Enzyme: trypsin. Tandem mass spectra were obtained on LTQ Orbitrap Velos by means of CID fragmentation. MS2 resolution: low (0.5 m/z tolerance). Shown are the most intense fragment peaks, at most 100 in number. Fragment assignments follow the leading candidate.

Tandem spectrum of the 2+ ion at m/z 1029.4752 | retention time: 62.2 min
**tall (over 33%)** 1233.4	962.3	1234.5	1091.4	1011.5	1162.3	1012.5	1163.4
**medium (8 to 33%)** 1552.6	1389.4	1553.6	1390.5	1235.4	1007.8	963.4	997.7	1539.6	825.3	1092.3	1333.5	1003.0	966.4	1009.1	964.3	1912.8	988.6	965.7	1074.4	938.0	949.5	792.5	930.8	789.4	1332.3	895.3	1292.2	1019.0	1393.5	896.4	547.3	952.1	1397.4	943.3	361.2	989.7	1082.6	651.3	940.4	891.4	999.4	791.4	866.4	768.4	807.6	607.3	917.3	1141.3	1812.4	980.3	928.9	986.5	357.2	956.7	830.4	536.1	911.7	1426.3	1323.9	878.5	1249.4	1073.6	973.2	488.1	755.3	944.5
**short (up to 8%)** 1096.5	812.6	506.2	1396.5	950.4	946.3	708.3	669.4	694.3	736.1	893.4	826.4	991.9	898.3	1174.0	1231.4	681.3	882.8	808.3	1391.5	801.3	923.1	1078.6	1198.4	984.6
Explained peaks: 361.2 (y3 +DVK), 547.3 (y4 +W), 791.4 (y6 +ED), 962.3 (y8 +GN), 1091.4 (y9 +E), 1162.3 (y10 +A), 1233.4 (y11 +A), 1332.3 (y12 +V), 1389.4 (y13 +G), 1552.6 (y14 +Y), 506.2 (b5), 669.4 (b6 +Y), 825.3 (b8 +GV), 1096.5 (b11 +AAE), 1396.5 (b14 +GNE), 488.1 (b5-18), 651.3 (b6-18), 708.3 (b7-18), 949.5 (b10-18), 1078.6 (b11-18), 1249.4 (b13-18), 826.4 (b8 13C), 950.4 (b10-18 13C), 963.4 (y8 13C), 1092.3 (y9 13C), 1163.4 (y10 13C), 1234.5 (y11 13C), 1390.5 (y13 13C), 1553.6 (y14 13C)
Candidate: LASSFYGVAAEGNEDWDVK
Match confidence: almost certain
Mods: none
Chemical formula: C92H132N22O32
Theoretical neutral mass: 2056.9378 Da
Precursor neutral mass: 2056.936 Da
Residues whose order the peaks leave open: L1-F5, G12-N13, D17-K19